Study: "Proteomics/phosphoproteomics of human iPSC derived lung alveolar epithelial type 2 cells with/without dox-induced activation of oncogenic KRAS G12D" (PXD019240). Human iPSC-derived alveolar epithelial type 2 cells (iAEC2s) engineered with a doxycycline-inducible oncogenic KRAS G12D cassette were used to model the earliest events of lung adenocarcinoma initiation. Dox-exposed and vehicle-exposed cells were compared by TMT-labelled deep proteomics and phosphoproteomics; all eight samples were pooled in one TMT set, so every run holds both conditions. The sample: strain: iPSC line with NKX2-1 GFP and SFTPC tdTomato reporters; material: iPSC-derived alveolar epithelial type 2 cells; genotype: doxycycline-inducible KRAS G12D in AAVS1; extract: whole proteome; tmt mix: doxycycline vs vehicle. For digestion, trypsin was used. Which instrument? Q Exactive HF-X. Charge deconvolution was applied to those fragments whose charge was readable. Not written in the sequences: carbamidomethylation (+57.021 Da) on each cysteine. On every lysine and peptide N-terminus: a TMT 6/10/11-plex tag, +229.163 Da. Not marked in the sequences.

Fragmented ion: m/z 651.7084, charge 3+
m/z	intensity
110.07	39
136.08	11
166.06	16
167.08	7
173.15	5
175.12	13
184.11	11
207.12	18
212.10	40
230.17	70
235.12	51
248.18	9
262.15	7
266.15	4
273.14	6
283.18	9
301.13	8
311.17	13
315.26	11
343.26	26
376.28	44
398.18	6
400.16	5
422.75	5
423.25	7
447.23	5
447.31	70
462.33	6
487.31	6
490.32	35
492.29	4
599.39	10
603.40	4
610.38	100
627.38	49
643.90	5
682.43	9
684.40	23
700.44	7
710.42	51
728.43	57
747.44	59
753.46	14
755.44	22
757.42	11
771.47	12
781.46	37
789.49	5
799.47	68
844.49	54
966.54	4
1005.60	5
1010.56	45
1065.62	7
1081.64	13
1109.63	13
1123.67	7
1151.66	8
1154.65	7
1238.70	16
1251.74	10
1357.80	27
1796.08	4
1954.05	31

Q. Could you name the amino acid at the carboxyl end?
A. Residue: lysine (K).

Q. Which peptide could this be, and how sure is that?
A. LFHTAPNVPHYAK - very strong, 99%

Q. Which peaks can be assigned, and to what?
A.
Imm-H: 110.07
Imm-Y: 136.08
PN-28 internal: 184.11
PH-28 internal: 207.12
PN internal: 212.10
whole tag: 230.17
PH internal: 235.12
HY-28 internal: 273.14
HY internal: 301.13
PNV internal: 311.17
a(1): 315.26
b(1): 343.26
y(1): 376.28
PHY internal: 398.18
y(5)^2: 422.75
y(2): 447.31
a(2): 462.33
b(2): 490.32
a(3): 599.39
y(3): 610.38
b(3): 627.38
a(4): 700.44
b(4)-18: 710.42
b(4): 728.43
y(4): 747.44
a(5): 771.47
b(5)-18: 781.46
b(5): 799.47
y(5): 844.49
b(7): 1010.56
a(8): 1081.64
b(8): 1109.63
y(8): 1154.65

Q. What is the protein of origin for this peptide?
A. Methionine aminopeptidase 1 (METAP1, P53582), residues 299 to 311.

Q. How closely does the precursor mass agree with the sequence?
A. Calculated m/z 651.7085 implies an error of -0.2 ppm.